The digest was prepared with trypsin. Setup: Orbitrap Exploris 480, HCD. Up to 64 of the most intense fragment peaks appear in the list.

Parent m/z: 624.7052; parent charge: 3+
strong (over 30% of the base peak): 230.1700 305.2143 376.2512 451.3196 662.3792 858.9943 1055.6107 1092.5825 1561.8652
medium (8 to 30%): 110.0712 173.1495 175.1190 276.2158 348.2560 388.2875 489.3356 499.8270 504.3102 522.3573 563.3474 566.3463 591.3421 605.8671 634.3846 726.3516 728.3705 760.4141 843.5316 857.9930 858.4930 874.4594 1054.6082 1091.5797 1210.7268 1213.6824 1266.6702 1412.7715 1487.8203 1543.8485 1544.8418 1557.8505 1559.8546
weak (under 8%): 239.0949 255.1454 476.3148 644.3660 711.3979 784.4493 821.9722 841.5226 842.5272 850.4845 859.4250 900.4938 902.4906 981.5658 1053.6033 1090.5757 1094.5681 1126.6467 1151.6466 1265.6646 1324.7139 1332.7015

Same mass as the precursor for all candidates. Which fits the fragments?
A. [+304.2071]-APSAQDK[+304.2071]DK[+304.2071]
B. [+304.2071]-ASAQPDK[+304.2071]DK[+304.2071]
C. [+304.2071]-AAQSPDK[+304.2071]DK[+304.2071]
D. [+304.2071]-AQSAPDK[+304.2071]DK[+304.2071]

The answer is [+304.2071]-AQSAPDK[+304.2071]DK[+304.2071], option D.

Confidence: 99%
Fragment matches:
305.21 whole tag
348.26 a1
376.25 b1
451.32 y1
476.31 a2
499.83 y3++
504.31 b2
563.35 a3
566.35 y2
591.34 b3
605.87 y5++
634.38 a4
644.37 b4-H2O
662.38 b4
711.40 b8++
760.41 internal PDK[+304.2071]D
874.46 b6
1210.73 y5